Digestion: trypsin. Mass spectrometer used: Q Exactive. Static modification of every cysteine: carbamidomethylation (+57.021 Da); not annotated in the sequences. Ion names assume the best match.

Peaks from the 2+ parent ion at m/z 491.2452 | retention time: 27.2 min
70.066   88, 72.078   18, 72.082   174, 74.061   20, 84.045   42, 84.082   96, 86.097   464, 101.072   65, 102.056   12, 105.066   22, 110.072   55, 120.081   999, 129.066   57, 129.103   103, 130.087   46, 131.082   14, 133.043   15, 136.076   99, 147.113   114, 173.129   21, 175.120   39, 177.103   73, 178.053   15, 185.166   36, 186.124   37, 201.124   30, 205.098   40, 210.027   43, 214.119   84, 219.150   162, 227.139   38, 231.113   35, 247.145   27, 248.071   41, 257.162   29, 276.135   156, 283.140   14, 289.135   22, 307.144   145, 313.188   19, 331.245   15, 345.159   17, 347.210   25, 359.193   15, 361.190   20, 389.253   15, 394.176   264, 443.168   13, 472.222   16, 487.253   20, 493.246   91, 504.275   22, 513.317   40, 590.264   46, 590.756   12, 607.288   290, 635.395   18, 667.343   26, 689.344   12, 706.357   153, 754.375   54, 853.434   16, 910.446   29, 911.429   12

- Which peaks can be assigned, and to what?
  y1 +K at 147.113, y2 +C at 307.144, y3 +S at 394.176, y4 +V at 493.246, y5 +N at 607.288, y6 +V at 706.357, y8 +GF at 910.446, b2 +AG at 129.066, b3 +F at 276.135, y1-H2O at 129.103, y1-NH3 at 130.087, y2-H2O at 289.135, y5-NH3 at 590.264, b5-NH3 at 472.222, a2 at 101.072, int. GF-CO at 177.103, int. VN-CO at 186.124, int. GF at 205.098, int. VN at 214.119, int. FV-CO at 219.150, int. FV at 247.145, int. SC at 248.071, int. VNV at 313.188, int. FVN at 361.190, immonium V at 72.082, immonium K-NH3 at 84.082, immonium F at 120.081, immonium C(cam) at 133.043

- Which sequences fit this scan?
  * AGFVNVSCK | 99%

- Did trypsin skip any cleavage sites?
  Count: 0.

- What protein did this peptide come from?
  Methyltransferase type 11 domain-containing protein (MDCFG202_LOCUS218650, A0A9N8RC04, Gibberella zeae), residues 228 to 236; the same sequence is also encoded elsewhere (other genes: 1).

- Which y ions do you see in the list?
  y1, y2, y3, y4, y5, y6 and y8.